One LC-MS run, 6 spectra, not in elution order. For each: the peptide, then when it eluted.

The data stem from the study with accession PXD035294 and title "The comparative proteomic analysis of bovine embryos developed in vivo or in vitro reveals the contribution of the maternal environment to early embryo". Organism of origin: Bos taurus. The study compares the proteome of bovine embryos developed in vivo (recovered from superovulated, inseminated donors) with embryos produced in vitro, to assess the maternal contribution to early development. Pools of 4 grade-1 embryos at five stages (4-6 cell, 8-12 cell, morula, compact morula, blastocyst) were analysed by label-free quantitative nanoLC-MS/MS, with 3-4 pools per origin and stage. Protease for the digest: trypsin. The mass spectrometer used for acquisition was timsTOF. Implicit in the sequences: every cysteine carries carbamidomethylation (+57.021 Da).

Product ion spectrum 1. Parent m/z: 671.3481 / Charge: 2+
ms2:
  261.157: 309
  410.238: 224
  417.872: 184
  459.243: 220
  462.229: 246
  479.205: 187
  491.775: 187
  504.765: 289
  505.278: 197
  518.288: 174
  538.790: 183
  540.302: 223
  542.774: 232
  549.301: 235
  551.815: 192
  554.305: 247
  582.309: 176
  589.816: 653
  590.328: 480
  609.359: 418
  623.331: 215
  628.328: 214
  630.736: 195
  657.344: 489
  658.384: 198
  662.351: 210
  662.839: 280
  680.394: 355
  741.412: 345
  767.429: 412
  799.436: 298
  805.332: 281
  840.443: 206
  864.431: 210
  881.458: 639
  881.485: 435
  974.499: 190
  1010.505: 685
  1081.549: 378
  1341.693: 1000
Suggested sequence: FLAENSASVYIK, near certain, 99%
Ions assigned: b(2) at 261.16; y(5) at 609.36; prec-H2O²⁺ at 662.35; prec-NH3²⁺ at 662.84; y(6) at 680.39; y(7) at 767.43; y(8)-NH3 at 864.43; y(9) at 1010.51; y(10) at 1081.55; prec at 1341.69
Eluted at 50.8 min

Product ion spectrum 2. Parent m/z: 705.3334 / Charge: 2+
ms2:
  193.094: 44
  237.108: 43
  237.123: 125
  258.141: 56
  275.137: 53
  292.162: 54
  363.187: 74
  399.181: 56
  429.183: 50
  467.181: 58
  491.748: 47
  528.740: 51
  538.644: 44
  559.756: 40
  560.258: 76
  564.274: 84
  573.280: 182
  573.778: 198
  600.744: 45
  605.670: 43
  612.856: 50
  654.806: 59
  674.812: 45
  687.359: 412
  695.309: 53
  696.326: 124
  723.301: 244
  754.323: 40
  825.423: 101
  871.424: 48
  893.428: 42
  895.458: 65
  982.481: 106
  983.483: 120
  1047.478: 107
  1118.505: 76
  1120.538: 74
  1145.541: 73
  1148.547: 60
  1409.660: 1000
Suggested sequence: TYYSAHPGGISEK, near certain, 99%
Ions assigned: a(2) at 237.12; y(2)-H2O at 258.14; y(3) at 363.19; y(10)²⁺ at 491.75; y(11)-H2O²⁺ at 564.27; y(11)²⁺ at 573.28; y(11)²⁺ M+1 at 573.78; y(12)²⁺ at 654.81; y(7) at 687.36; a(6) at 695.31; prec-H2O²⁺ at 696.33; b(6) at 723.30; y(9) at 895.46; y(10) at 982.48; y(10) M+1 at 983.48; b(10) at 1047.48; y(11) at 1145.54; prec at 1409.66
Eluted at 16.6 min

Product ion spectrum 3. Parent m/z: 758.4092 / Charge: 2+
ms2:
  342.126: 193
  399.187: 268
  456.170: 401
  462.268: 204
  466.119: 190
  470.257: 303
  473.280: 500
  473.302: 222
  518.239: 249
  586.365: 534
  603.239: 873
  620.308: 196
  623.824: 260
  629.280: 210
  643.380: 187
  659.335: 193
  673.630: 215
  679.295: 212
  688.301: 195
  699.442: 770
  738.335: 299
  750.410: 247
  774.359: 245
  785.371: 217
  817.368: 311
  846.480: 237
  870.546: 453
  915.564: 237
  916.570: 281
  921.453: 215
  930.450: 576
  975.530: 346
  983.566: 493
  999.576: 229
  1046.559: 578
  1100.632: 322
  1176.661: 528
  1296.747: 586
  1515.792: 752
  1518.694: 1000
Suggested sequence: VGIEAAEM[Oxidation]LLANLR, near certain, 99%
Ions assigned: b(5) at 470.26; y(4) at 473.28; y(5) at 586.37; y(11)²⁺ at 623.82; y(6) at 699.44; b(8) at 817.37; y(7) at 846.48; b(9) at 930.45; y(8) at 975.53; y(9) at 1046.56
Eluted at 89.6 min

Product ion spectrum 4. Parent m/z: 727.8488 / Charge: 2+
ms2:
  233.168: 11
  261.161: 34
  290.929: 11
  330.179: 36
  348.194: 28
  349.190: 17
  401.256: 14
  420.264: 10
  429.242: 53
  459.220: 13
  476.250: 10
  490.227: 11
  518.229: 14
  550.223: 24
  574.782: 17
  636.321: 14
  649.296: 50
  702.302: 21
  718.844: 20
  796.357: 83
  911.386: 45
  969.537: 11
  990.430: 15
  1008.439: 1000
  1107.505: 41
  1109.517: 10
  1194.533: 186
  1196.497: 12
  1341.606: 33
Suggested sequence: LFSVPDFVGDACK, near certain, 99%
Ions assigned: a(2) at 233.17; b(2) at 261.16; b(3)-H2O at 330.18; b(3) at 348.19; b(4)-H2O at 429.24; internal VPDF at 459.22; y(5) at 550.22; y(6) at 649.30; prec-H2O²⁺ at 718.84; y(7) at 796.36; y(8) at 911.39; y(9)-H2O at 990.43; y(9) at 1008.44; y(10) at 1107.51; y(11) at 1194.53; y(12) at 1341.61
Eluted at 75.9 min

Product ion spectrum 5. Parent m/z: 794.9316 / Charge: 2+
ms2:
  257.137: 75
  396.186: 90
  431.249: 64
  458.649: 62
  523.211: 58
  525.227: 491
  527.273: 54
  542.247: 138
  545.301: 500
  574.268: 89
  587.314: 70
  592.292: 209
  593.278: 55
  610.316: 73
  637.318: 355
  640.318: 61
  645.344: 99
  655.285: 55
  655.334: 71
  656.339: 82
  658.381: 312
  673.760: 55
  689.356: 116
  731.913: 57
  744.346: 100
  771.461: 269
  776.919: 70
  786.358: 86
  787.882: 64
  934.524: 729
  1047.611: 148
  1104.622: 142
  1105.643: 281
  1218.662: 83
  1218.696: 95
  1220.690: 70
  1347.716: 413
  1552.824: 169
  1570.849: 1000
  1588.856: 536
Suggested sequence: QIENGIYLINGQVK, near certain, 99%
Ions assigned: y(4) at 431.25; b(5)-NH3 at 525.23; b(5) at 542.25; y(5) at 545.30; b(6)-H2O at 637.32; b(6) at 655.33; y(6) at 658.38; y(7) at 771.46; y(8) at 934.52; y(9) at 1047.61; y(10) at 1104.62; y(11) at 1218.70; y(12) at 1347.72; prec at 1588.86
Eluted at 59.8 min

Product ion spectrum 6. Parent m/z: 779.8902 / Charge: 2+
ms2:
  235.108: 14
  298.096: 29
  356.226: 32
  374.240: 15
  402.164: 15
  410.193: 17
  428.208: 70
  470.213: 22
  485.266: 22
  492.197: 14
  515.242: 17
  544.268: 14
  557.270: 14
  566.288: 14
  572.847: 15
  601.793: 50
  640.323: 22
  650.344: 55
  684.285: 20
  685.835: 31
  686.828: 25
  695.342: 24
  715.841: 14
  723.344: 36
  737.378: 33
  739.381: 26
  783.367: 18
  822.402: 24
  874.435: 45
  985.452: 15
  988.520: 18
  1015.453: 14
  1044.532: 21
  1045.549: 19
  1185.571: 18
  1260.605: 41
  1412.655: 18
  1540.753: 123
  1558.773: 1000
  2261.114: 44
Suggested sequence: LGQESGLHSFEQVK, near certain, 99%
Ions assigned: y(3)-H2O at 356.23; y(3) at 374.24; b(4)-H2O at 410.19; b(4) at 428.21; y(4)-H2O at 485.27; b(5) at 515.24; y(10)²⁺ at 566.29; y(5) at 650.34; y(12)-H2O²⁺ at 685.84; y(13)²⁺ at 723.34; y(6) at 737.38; b(8) at 822.40; y(7) at 874.44; y(9) at 1044.53; y(11) at 1260.61; b(13) at 1412.66; prec at 1558.77
Eluted at 33.0 min